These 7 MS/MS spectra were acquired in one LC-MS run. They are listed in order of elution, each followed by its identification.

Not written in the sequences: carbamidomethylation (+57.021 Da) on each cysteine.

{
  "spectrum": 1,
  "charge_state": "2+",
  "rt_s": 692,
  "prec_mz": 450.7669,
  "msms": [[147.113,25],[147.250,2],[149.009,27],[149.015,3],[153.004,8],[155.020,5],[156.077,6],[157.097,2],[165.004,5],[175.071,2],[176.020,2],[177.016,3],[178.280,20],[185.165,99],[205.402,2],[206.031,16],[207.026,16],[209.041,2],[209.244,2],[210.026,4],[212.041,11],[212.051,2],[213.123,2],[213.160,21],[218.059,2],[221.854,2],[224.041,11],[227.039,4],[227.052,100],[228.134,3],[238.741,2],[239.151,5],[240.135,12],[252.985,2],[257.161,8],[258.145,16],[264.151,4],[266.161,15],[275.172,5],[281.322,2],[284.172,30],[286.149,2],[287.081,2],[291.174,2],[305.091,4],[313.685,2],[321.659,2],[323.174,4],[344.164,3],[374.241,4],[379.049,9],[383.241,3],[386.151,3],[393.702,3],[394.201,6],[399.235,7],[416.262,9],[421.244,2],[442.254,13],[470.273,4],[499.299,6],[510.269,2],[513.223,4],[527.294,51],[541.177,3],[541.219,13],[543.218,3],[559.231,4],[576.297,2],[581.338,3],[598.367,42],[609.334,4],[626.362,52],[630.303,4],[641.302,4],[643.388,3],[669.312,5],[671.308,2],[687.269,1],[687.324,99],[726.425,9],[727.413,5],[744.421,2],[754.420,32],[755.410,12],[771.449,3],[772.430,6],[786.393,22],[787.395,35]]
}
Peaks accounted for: 626.36 -> b5, 527.29 -> b4, 598.37 -> a5, 754.42 -> b6, 147.11 -> y1, 258.15 -> y2-NH3, 442.25 -> precursor-NH3++, 726.43 -> a6, 257.16 -> y2-H2O, 399.24 -> b3, 499.30 -> a4, 275.17 -> y2, 374.24 -> y3, 609.33 -> b5-NH3, 264.15 -> b4++, 510.27 -> b4-NH3, 286.15 -> b2, 744.42 -> y6, 313.69 -> b5++
Candidates, best first: {"RELQVQK": "95%"}
Backbone bonds with an ion: 6 of 6; Neutral mass: 899.519 Da
Looks chimeric with: IVGCSVHK, 2+, precursor 450.24. Ions: 213.16 -> b2, 284.17 -> y2, 383.24 -> y3, 470.27 -> y4, 630.30 -> y5, 687.32 -> y6, 786.39 -> y7

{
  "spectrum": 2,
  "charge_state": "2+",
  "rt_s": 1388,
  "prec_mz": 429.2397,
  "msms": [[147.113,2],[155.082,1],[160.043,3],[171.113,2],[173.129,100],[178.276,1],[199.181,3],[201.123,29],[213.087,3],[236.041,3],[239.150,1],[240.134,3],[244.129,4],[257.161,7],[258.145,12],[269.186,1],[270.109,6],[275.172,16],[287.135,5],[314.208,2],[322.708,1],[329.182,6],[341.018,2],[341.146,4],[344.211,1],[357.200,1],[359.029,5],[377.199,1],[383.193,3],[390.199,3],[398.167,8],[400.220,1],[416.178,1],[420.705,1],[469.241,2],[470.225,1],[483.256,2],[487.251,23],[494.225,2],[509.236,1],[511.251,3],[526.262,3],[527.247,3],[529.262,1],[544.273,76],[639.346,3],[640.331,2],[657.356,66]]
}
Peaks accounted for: 173.13 -> a2, 544.27 -> y5, 657.36 -> y6, 201.12 -> b2, 487.25 -> y4, 275.17 -> y2, 258.15 -> y2-NH3, 398.17 -> int(GPDQ), 257.16 -> y2-H2O, 329.18 -> y6++, 270.11 -> int(GPD), 341.15 -> int(PDQ), 244.13 -> y4++, 526.26 -> y5-H2O, 390.20 -> y3, 383.19 -> int(IGPD), 527.25 -> y5-NH3, 213.09 -> int(PD), 639.35 -> y6-H2O, 171.11 -> int(IG), 640.33 -> y6-NH3, 147.11 -> y1, 314.21 -> b3, 469.24 -> y4-H2O, 155.08 -> int(GP), 470.23 -> y4-NH3
Candidates, best first: {"SLIGPDQK": "99%"}
Backbone bonds with an ion: 6 of 7; Neutral mass: 856.465 Da

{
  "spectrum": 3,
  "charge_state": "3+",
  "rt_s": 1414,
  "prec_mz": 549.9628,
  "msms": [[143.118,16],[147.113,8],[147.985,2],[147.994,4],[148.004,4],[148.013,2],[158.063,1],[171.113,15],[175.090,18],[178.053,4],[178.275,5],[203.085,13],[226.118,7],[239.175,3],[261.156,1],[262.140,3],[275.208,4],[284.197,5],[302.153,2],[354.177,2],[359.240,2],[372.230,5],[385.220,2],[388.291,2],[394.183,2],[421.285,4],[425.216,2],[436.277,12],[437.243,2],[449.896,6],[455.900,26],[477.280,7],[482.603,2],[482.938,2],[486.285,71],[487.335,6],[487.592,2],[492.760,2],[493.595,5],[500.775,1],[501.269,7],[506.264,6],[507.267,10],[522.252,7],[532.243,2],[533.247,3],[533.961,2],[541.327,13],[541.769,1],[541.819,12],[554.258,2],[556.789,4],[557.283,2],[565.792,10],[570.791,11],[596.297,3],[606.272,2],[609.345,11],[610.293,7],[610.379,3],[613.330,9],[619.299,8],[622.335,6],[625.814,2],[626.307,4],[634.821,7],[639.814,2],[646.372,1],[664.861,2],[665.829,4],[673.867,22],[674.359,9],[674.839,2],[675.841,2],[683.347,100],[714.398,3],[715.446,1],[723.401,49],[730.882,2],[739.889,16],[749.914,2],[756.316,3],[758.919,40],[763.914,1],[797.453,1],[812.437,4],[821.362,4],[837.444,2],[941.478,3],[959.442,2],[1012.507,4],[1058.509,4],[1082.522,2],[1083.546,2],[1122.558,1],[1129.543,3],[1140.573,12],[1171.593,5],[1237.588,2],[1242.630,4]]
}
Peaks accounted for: 723.40 -> y12++, 758.92 -> y13++, 673.87 -> y11++, 175.09 -> a2, 203.09 -> b2, 609.35 -> y10++, 147.11 -> y1, 275.21 -> y2, 714.40 -> y12-H2O++, 664.86 -> y11-H2O++, 302.15 -> b3, 749.91 -> y13-H2O++, 388.29 -> y3, 482.94 -> y12+++ 13C, 482.60 -> y12+++, 646.37 -> y5
Candidates, best first: {"MAVESRVTQEEIKK": "99%"}
Backbone bonds with an ion: 8 of 13; Neutral mass: 1646.867 Da

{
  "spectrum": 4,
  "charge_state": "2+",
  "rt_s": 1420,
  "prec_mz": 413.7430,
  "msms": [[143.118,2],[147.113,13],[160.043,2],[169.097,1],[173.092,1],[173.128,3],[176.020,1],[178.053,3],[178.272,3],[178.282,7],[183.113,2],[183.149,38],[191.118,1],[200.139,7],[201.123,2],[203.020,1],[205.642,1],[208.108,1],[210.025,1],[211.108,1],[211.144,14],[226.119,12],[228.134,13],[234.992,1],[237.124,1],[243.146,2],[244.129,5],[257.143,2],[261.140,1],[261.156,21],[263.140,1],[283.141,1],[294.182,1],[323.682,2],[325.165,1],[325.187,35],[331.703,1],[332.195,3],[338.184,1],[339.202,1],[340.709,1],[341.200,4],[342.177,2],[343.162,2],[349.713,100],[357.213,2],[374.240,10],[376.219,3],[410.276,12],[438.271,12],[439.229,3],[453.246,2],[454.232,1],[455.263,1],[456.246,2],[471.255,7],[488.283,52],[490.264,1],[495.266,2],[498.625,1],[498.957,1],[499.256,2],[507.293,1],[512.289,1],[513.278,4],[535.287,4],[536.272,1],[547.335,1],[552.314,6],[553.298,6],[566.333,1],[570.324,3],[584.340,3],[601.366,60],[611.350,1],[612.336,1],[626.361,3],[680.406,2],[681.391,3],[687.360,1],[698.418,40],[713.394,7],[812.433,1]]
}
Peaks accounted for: 349.71 -> y6++, 601.37 -> y5, 488.28 -> y4, 698.42 -> y6, 183.15 -> int(PL-CO), 325.19 -> int(PLN), 261.16 -> y2, 211.14 -> int(PL), 228.13 -> int(LN), 147.11 -> y1, 226.12 -> b3, 438.27 -> int(PLNI), 374.24 -> y3, 471.26 -> y4-NH3, 200.14 -> int(LN-CO), 552.31 -> int(PLNIN), 244.13 -> y2-NH3, 341.20 -> y6-NH3++, 584.34 -> y5-NH3, 681.39 -> y6-NH3, 342.18 -> int(NIN), 243.15 -> y2-H2O, 357.21 -> y3-NH3, 453.25 -> b5, 566.33 -> b6, 455.26 -> int(LNIN), 169.10 -> int(AP), 339.20 -> b4, 208.11 -> b3-H2O
Candidates, best first: {"GAPLNINK": "99%"}
Backbone bonds with an ion: 6 of 7; Organism: Homo sapiens; Neutral mass: 825.471 Da

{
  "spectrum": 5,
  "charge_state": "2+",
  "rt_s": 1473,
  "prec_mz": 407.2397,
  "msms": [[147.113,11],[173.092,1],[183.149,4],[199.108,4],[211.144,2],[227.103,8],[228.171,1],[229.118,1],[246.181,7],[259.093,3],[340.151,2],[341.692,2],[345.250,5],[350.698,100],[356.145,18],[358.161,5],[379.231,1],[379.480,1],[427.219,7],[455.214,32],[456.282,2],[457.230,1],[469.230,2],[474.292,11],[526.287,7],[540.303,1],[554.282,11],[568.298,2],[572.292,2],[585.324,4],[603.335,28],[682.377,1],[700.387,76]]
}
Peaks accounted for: 350.70 -> y6++, 700.39 -> y6, 455.21 -> int(PEEV), 603.34 -> y5, 356.15 -> int(PEE), 474.29 -> y4, 147.11 -> y1, 554.28 -> int(PEEVV), 227.10 -> int(PE), 246.18 -> y2, 345.25 -> y3, 358.16 -> int(EEV), 183.15 -> a2, 199.11 -> int(PE-CO), 585.32 -> y5-H2O, 259.09 -> int(EE), 211.14 -> b2, 456.28 -> y4-H2O, 340.15 -> int(EEV-H2O), 568.30 -> b5, 469.23 -> b4, 341.69 -> y6-H2O++, 540.30 -> a5, 682.38 -> y6-H2O, 229.12 -> int(EV), 457.23 -> int(EEVV), 228.17 -> y2-H2O
Candidates, best first: {"LPEEVVK": "99%"}
Backbone bonds with an ion: 6 of 6; Neutral mass: 812.465 Da

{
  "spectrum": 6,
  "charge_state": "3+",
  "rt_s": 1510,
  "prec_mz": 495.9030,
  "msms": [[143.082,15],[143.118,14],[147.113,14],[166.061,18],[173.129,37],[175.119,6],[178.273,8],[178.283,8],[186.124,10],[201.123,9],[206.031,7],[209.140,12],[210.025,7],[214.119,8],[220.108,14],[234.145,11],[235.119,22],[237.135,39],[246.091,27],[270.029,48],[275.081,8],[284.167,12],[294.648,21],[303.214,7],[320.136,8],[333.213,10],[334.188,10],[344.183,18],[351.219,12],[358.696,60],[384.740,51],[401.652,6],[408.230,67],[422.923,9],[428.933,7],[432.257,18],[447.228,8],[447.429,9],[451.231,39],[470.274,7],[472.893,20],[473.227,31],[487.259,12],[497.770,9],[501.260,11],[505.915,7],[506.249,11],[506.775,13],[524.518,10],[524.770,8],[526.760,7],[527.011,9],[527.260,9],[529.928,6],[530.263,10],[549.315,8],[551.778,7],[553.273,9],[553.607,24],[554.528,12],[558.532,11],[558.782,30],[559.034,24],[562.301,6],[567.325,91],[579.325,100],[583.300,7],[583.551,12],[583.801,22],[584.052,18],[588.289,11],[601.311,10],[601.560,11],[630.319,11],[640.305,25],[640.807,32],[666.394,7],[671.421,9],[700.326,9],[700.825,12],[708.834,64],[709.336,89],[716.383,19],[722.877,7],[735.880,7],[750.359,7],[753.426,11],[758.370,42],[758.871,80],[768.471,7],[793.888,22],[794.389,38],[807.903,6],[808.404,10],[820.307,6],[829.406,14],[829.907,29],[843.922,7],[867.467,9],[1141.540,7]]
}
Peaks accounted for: 567.33 -> y5, 246.09 -> b2, 147.11 -> y1, 284.17 -> y5++, 234.15 -> y2, 753.43 -> y7, 333.21 -> y3, 867.47 -> y8, 549.32 -> y5-H2O, 470.27 -> y4, 1141.54 -> y10, 666.39 -> y6, 820.31 -> b7
Candidates, best first: {"MNVNCNSVPHVSK": "90%"}
Backbone bonds with an ion: 10 of 12; Organism: Homo sapiens; Neutral mass: 1484.687 Da

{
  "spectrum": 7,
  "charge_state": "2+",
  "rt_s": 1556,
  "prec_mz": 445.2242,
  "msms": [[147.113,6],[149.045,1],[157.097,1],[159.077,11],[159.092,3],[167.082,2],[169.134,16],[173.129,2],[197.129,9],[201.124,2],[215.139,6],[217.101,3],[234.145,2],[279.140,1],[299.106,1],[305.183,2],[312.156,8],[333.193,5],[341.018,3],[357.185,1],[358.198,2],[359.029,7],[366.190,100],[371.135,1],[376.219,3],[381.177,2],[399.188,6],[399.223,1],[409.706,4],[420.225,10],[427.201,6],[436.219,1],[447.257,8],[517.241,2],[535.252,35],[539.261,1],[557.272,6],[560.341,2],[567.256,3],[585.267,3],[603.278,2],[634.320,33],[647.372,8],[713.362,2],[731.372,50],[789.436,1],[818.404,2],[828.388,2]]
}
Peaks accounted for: 366.19 -> y6++, 731.37 -> y6, 535.25 -> y4, 634.32 -> y5, 169.13 -> int(PV-CO), 159.08 -> b2, 420.23 -> y3, 197.13 -> int(PV), 312.16 -> int(PVD), 399.19 -> int(SPVD), 147.11 -> y1, 333.19 -> y2, 409.71 -> y7++, 585.27 -> int(PVDSW), 159.09 -> imm(W), 713.36 -> y6-H2O, 818.40 -> y7, 517.24 -> y4-H2O, 436.22 -> precursor-H2O++, 357.19 -> y6-H2O++
Candidates, best first: {"ASPVDSWK": "99%"}
Backbone bonds with an ion: 7 of 7; Organism: Homo sapiens; Neutral mass: 888.434 Da
Looks chimeric with: EISLAAASK, 2+, precursor 445.25. Ions: 234.15 -> y2, 305.18 -> y3, 376.22 -> y4, 447.26 -> y5, 560.34 -> y6, 647.37 -> y7

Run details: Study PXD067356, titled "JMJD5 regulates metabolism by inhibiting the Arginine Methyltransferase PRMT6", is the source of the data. Organisms in this study: Homo sapiens and Mus musculus. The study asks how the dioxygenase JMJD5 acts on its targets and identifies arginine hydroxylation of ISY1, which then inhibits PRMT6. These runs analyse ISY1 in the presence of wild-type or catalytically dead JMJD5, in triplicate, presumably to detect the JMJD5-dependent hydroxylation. Sample conditions: genotype: JMJD5 wild type. Digested with trypsin. Spectra were recorded on Orbitrap Fusion Lumos using HCD fragmentation.